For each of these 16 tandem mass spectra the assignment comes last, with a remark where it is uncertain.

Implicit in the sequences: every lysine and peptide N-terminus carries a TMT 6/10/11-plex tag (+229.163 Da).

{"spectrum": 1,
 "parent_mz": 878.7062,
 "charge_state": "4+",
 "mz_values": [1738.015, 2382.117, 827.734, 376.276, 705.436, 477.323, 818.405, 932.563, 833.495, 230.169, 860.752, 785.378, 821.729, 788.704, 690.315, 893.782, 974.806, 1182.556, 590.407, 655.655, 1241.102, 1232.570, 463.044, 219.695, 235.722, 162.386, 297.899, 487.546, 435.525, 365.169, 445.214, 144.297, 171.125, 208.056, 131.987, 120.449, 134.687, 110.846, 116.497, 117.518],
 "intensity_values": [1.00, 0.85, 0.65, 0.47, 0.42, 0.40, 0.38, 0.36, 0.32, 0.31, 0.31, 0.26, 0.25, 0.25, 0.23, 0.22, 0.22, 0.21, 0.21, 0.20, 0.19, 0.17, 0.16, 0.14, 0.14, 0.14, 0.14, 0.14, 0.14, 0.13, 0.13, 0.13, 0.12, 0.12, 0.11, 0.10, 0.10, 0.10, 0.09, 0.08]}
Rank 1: ESEDVSERDSEKDMAAGSVVVQDITK
Confidence: 0.90
Bond coverage: 10 of 25; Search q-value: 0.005; Neutral mass: 3510.796 Da; Residues whose order the peaks leave open: E1-D4, V5-D13, M14-S18
Assigned peaks: 230.169 cleaved tag, 376.276 y1, 477.323 y2, 590.407 y3, 655.655 b13+++, 690.315 b4, 705.436 y4, 827.734 b19+++, 833.495 y5, 860.752 b20+++, 893.782 b21+++, 932.563 y6, 974.806 b23+++, 1182.556 b18-H2O++, 1241.102 b19++, 2382.117 b18

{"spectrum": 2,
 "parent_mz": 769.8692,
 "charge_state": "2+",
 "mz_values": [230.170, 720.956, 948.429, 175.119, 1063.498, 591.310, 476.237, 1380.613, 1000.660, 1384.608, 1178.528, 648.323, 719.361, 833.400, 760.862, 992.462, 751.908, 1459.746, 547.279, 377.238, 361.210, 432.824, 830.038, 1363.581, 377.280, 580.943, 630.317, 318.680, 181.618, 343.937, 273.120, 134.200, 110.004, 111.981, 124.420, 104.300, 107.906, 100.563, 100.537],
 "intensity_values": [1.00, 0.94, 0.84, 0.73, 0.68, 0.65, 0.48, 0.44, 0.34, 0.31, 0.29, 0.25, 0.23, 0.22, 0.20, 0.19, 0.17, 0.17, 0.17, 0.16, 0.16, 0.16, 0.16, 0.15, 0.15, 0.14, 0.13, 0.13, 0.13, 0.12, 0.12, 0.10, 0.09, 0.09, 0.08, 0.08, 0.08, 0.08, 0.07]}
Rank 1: MDATANDITSDR
Confidence: 0.99
Bond coverage: 8 of 11; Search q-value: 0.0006; Protein match: Protein disulfide-isomerase A4 (PDIA4, A0A8I3RYV6); Protein positions: 574-585; Neutral mass: 1537.724 Da; Residues whose order the peaks leave open: I8-D11
Assigned peaks: 175.119 y1, 230.170 cleaved tag, 273.120 y2-NH3, 361.210 b1, 476.237 b2, 547.279 b3, 591.310 y5, 630.317 b4-H2O, 648.323 b4, 719.361 b5, 760.862 p-H2O++, 833.400 b6, 948.429 b7, 992.462 y9, 1063.498 y10, 1178.528 y11

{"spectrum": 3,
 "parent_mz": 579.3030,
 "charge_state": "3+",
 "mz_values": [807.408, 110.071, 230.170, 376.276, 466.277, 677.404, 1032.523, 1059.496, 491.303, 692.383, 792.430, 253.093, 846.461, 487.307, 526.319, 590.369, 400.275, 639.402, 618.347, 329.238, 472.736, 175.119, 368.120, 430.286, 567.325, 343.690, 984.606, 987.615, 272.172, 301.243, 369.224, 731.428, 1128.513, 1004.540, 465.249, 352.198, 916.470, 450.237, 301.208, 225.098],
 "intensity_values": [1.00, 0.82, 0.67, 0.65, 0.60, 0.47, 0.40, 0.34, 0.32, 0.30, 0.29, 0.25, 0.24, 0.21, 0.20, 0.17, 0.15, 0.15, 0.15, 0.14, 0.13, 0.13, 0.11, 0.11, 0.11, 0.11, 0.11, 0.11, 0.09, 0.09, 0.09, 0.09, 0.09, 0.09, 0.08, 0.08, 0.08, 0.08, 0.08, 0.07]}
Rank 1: AVSMLDADHTPPPR
Confidence: 0.99
Bond coverage: 12 of 13; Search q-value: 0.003; Neutral mass: 1734.887 Da; Residues whose order the peaks leave open: A7-D8
Assigned peaks: 110.071 Imm-H, 175.119 y1, 230.170 cleaved tag, 272.172 y2, 301.208 b1, 343.690 y6-H2O++, 352.198 y3-NH3, 369.224 y3, 400.275 b2, 466.277 y4, 487.307 b3, 567.325 y5, 618.347 b4, 731.428 b5, 846.461 b6, 1032.523 b8

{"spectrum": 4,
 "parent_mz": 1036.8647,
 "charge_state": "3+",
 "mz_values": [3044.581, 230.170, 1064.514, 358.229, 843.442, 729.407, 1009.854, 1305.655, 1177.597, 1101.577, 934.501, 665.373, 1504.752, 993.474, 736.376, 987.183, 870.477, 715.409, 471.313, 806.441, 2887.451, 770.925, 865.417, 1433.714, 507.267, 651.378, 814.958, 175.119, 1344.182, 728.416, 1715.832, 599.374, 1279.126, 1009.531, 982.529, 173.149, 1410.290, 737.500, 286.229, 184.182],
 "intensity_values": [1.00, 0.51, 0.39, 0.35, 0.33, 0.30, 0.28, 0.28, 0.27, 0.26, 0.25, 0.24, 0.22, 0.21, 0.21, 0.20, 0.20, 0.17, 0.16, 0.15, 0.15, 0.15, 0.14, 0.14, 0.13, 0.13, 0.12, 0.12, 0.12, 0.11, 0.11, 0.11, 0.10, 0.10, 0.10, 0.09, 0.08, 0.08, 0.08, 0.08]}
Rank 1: QLQEDKEQM[Oxidation]AQQLAQETQGFQR
Confidence: 0.99
Bond coverage: 17 of 21; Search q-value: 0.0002; Protein match: Plectin (PLEC, A0A8I3N0L9); Protein positions: 2424-2445; Neutral mass: 3107.572 Da; Residues whose order the peaks leave open: K6-E7, T17-Q18, G19-Q21
Assigned peaks: 175.119 y1, 230.170 cleaved tag, 358.229 b1, 471.313 b2, 507.267 y4, 599.374 b3, 665.373 b7++, 728.416 b4, 729.407 b8++, 736.376 y6, 843.442 b5, 865.417 y7, 993.474 y8, 1064.514 y9, 1177.597 y10, 1305.655 y11, 1433.714 y12, 1504.752 y13

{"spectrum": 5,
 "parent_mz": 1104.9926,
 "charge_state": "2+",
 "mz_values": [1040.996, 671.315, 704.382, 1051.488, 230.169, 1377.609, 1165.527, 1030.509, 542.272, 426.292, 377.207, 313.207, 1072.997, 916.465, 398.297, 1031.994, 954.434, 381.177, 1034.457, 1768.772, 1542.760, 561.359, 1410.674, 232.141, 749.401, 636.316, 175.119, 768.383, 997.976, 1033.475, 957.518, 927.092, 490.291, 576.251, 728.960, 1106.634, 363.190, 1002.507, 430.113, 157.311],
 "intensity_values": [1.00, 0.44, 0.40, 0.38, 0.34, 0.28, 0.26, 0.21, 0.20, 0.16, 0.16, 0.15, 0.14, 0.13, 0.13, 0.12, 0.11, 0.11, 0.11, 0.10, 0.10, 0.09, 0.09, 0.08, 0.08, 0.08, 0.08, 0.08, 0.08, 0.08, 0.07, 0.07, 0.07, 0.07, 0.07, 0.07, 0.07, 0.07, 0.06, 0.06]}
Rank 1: M[Oxidation]LYDM[Oxidation]ENPPADEYFGR
Confidence: 0.99
Bond coverage: 10 of 15; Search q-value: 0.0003; Protein match: LIM domain containing preferred translocation partner in lipoma (LPP, A0A8C0NRL7); Protein positions: 403-418; Neutral mass: 2207.971 Da; Residues whose order the peaks leave open: Y3-D4, M5-E6, P9-D11, Y13-F14
Assigned peaks: 175.119 y1, 230.169 cleaved tag, 232.141 y2, 377.207 b1, 381.177 int. PPAD, 426.292 b2-CH4SO, 490.291 b2, 542.272 y4, 671.315 y5, 704.382 b4-CH4SO, 768.383 b4, 954.434 y8, 1033.475 y9-H2O, 1034.457 y9-NH3, 1051.488 y9, 1072.997 p-CH4SO++, 1165.527 y10, 1377.609 y12-CH4SO

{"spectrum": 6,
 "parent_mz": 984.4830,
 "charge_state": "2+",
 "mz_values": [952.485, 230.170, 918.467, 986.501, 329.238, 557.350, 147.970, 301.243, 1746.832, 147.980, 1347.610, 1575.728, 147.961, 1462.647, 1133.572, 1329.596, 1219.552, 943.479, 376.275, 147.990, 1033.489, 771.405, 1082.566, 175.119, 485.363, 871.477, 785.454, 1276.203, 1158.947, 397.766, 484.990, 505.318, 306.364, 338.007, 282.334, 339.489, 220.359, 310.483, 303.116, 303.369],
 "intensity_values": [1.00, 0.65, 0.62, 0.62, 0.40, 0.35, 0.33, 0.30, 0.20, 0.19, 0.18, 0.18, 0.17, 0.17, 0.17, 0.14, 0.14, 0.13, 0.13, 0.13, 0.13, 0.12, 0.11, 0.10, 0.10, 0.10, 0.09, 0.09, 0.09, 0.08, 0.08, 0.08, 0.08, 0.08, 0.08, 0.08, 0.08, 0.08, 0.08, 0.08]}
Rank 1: VLDQGEDFPVSEM[Oxidation]TR
Confidence: 0.90
Bond coverage: 6 of 14; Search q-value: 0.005; Protein match: Endoplasmic reticulum resident protein 29 (ERP29, A0A8C0P2T5); Protein positions: 209-223; Neutral mass: 1966.951 Da; Residues whose order the peaks leave open: L2-D3, Q4-E6, P9-T14
Assigned peaks: 175.119 y1, 230.170 cleaved tag, 301.243 a1, 329.238 b1, 557.350 b3, 771.405 y7-CH4SO, 871.477 b6, 918.467 y8-CH4SO, 952.485 p-CH4SO++, 986.501 b7, 1033.489 y9-CH4SO, 1133.572 b8, 1219.552 y11-CH4SO, 1462.647 y13-CH4SO, 1575.728 y14-CH4SO

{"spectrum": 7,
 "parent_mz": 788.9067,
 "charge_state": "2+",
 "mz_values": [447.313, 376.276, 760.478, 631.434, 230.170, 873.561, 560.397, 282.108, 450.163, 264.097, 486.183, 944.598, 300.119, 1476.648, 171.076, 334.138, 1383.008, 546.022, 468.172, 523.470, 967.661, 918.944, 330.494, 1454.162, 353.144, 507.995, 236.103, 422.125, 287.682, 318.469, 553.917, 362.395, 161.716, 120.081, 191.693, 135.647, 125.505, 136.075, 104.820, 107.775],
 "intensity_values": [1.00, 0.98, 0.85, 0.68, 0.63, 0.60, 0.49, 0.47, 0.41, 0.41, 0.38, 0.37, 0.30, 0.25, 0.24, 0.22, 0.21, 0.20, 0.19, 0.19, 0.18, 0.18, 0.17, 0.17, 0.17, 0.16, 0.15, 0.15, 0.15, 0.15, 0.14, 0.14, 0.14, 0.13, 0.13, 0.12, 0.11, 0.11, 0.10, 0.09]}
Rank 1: unknown
Neutral mass: 1575.799 Da

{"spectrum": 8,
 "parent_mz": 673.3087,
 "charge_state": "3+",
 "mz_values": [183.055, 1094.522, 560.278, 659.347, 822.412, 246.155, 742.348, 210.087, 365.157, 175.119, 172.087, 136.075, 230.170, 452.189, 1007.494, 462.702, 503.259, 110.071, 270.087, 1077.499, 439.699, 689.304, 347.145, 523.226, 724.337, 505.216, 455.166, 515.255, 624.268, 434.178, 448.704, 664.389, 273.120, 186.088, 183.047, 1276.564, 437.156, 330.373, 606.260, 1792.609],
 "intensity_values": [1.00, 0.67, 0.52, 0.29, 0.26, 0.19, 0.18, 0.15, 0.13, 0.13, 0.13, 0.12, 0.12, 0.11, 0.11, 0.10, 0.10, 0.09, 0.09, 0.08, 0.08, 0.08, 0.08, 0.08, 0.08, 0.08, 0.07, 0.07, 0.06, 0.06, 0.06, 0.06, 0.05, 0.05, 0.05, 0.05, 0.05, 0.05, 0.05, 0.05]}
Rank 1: no peptide assigned
Neutral mass: 2016.904 Da

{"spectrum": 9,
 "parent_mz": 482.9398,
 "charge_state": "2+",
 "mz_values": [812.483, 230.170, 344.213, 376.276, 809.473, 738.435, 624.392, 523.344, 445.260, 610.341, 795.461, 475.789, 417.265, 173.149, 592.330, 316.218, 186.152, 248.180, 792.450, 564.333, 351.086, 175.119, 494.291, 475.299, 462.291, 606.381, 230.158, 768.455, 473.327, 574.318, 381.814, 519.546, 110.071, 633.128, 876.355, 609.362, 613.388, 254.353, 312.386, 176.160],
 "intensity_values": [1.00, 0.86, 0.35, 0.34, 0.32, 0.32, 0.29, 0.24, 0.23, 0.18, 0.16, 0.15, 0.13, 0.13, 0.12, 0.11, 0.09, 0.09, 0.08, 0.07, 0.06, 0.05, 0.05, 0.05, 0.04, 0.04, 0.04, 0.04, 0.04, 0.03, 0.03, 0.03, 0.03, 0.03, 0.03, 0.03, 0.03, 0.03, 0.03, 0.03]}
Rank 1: not identified
Neutral mass: 963.865 Da

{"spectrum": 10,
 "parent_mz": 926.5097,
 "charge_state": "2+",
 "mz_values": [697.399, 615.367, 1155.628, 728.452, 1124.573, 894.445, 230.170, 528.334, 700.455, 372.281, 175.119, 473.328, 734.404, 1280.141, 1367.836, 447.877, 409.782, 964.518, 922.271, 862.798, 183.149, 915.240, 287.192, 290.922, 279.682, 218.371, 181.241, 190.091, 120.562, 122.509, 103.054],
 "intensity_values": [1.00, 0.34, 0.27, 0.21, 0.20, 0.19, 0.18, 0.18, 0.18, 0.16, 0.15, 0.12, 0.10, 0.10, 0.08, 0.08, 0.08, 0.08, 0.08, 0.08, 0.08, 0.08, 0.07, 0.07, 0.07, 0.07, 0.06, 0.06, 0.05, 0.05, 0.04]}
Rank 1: GLQSLPSQDPSPLQR
Confidence: 0.90
Bond coverage: 6 of 14; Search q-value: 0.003; Neutral mass: 1851.005 Da; Residues whose order the peaks leave open: L2-Q3, P6-D9, P10-Q14
Assigned peaks: 175.119 y1, 230.170 cleaved tag, 287.192 b1, 372.281 a2, 528.334 b3, 615.367 b4, 697.399 y6, 700.455 a5, 728.452 b5, 1124.573 y10, 1155.628 b9

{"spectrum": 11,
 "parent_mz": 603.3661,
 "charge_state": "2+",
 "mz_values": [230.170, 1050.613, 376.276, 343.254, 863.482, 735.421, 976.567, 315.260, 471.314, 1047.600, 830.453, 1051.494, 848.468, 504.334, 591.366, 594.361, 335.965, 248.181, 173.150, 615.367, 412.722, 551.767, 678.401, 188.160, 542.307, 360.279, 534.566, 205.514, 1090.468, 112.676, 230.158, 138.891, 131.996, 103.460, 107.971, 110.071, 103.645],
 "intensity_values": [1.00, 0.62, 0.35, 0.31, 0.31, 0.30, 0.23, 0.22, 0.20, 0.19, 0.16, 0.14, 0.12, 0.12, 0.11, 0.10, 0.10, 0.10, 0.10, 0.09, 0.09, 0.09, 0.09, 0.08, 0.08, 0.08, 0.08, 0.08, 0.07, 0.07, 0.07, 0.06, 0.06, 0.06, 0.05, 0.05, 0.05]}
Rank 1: LQGSSQK
Confidence: 0.85
Not ruled out: something unlisted (confidence 0.15)
Bond coverage: 6 of 6; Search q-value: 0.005; Neutral mass: 1204.718 Da; Residues whose order the peaks leave open: none
Assigned peaks: 230.170 cleaved tag, 315.260 a1, 343.254 b1, 376.276 y1, 471.314 b2, 504.334 y2, 591.366 y3, 594.361 p-H2O++, 615.367 b4, 678.401 y4, 735.421 y5, 830.453 b6, 863.482 y6

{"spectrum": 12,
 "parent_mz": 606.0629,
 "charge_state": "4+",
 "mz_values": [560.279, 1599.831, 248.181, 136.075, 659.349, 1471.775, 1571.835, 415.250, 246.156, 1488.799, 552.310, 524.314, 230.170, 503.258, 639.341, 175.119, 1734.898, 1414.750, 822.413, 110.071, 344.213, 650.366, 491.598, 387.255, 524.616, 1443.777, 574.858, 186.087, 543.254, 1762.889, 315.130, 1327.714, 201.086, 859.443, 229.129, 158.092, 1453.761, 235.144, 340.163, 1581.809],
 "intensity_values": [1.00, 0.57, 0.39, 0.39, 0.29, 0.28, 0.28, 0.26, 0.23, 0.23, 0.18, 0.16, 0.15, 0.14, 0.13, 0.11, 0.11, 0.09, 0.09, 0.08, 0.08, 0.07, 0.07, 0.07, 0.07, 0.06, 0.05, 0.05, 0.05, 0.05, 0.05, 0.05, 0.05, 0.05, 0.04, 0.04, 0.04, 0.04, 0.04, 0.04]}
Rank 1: none found
Neutral mass: 2420.222 Da

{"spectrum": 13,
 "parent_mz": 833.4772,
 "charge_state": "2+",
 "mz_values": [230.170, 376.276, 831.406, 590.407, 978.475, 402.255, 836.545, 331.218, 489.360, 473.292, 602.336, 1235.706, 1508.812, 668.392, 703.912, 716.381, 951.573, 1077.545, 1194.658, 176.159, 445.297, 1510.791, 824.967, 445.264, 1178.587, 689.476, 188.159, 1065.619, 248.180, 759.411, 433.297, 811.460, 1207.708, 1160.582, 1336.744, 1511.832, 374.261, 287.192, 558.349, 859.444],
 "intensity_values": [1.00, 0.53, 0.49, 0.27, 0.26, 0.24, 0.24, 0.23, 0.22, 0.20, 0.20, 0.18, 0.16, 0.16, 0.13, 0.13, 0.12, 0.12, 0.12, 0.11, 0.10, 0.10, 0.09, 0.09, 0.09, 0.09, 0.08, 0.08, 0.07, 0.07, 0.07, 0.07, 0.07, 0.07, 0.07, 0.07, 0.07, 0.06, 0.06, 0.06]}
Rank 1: not identified
Neutral mass: 1664.940 Da

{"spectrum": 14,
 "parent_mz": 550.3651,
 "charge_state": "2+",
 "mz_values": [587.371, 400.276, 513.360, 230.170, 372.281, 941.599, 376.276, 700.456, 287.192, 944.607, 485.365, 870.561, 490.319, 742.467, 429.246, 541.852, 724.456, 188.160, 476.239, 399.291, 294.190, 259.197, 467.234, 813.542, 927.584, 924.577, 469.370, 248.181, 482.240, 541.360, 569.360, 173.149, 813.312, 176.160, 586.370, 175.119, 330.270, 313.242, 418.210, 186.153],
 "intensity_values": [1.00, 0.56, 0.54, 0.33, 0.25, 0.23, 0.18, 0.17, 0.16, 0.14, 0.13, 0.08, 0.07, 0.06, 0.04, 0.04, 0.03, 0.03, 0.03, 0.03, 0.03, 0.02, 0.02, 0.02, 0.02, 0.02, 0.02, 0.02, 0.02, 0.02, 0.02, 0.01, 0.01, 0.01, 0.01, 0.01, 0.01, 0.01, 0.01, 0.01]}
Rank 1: not identified
Neutral mass: 1098.716 Da

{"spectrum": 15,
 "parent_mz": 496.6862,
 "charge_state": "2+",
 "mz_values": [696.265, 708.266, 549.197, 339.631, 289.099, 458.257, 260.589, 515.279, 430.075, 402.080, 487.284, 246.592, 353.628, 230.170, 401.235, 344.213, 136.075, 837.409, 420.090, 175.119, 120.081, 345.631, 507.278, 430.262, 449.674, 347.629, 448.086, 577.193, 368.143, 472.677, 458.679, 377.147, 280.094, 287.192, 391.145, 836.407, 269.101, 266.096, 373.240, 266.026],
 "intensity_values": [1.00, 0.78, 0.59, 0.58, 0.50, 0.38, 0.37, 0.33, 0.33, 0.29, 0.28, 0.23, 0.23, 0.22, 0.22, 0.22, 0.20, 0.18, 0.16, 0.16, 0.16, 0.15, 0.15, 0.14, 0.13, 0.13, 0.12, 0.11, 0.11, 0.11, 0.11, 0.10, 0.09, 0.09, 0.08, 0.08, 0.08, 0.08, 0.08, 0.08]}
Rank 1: unknown
Neutral mass: 991.358 Da

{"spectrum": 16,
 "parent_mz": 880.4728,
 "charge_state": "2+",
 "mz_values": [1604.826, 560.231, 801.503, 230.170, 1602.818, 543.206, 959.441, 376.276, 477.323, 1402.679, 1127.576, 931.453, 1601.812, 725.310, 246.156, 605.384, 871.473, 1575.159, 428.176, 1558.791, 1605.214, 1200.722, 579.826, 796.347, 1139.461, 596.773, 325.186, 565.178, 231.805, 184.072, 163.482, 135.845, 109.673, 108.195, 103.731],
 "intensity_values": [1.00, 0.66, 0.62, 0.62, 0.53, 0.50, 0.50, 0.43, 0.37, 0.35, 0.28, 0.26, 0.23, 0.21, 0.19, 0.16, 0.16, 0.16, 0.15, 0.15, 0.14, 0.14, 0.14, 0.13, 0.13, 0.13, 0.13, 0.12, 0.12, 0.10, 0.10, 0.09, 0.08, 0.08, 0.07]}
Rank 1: unassigned
Neutral mass: 1758.931 Da

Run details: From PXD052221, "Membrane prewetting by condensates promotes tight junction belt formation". Sample organism: Canis lupus familiaris. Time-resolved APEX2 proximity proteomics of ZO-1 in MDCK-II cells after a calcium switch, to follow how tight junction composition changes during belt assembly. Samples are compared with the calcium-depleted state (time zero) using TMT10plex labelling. Proteolytic enzyme: trypsin. Instrument | Orbitrap Fusion Lumos.